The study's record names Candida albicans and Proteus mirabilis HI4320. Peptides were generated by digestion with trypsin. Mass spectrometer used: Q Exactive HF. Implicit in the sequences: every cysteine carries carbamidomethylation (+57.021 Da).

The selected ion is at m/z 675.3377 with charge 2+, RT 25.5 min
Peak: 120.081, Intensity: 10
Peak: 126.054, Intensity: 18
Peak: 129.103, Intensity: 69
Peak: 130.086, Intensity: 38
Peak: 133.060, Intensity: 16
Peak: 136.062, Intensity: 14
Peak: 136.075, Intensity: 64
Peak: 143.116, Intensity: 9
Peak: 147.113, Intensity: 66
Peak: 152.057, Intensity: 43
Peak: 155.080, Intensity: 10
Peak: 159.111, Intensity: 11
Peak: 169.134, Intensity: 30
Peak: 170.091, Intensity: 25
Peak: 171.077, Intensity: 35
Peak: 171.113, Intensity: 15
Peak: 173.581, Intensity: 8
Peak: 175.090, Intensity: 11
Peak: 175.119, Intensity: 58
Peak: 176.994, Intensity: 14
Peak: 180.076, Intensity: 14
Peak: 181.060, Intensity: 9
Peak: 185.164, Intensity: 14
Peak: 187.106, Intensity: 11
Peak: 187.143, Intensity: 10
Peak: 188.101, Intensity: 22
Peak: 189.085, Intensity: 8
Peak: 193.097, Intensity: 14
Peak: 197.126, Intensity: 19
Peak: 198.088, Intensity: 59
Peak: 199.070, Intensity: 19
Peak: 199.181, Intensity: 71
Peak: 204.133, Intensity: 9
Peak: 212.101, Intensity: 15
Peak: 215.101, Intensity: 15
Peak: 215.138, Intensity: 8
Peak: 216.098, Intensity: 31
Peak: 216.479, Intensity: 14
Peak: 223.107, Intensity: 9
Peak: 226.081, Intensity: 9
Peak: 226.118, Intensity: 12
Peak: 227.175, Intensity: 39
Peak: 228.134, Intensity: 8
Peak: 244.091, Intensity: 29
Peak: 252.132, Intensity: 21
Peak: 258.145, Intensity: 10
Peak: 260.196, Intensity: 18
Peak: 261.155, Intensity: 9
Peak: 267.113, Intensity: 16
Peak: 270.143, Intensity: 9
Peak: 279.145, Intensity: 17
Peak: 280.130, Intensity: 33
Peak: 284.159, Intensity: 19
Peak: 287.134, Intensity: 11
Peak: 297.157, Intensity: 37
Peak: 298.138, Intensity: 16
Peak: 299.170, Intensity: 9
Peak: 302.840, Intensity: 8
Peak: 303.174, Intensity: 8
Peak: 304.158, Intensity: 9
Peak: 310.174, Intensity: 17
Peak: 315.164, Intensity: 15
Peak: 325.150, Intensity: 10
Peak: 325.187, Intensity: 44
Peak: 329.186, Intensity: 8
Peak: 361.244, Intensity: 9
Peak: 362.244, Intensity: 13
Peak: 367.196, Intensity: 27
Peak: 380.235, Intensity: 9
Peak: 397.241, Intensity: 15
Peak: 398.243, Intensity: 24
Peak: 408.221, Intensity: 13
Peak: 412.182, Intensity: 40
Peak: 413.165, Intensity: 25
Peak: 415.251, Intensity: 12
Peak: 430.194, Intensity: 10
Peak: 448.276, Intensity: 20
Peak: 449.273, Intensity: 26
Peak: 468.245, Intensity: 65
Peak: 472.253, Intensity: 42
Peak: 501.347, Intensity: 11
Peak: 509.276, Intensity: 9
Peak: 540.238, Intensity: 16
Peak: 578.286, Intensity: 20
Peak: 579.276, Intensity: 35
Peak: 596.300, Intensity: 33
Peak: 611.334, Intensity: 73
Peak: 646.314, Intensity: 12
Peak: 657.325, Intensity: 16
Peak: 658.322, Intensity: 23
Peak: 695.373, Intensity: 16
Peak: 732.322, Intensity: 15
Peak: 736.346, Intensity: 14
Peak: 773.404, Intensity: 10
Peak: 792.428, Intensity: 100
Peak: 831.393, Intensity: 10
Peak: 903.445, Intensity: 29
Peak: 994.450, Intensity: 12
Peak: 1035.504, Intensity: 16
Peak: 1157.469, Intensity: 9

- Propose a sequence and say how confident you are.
  QSVDQPVQTGYK
Certainty: near certain

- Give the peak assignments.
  [(147.113, "y1"), (310.174, "y2"), (367.196, "y3"), (468.245, "y4"), (596.300, "y5"), (695.373, "y6"), (792.428, "y7"), (1035.504, "y9"), (216.098, "b2"), (315.164, "b3"), (430.194, "b4"), (129.103, "y1-H2O"), (130.086, "y1-NH3"), (578.286, "y5-H2O"), (579.276, "y5-NH3"), (903.445, "y8-NH3"), (198.088, "b2-H2O"), (199.070, "b2-NH3"), (297.157, "b3-H2O"), (298.138, "b3-NH3"), (412.182, "b4-H2O"), (413.165, "b4-NH3"), (540.238, "b5-H2O"), (188.101, "a2"), (287.134, "internal QTG"), (325.187, "internal QPV"), (136.075, "immonium Y")]

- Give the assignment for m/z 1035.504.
  It is y9 at m/z 1035.504: the last 9 residues (DQPVQTGYK), charge 1+.

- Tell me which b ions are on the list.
  b2, b3 and b4.

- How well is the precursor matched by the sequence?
  The calculated value is m/z 675.3384, and the resulting error is -1.1 ppm.

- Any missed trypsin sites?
  None.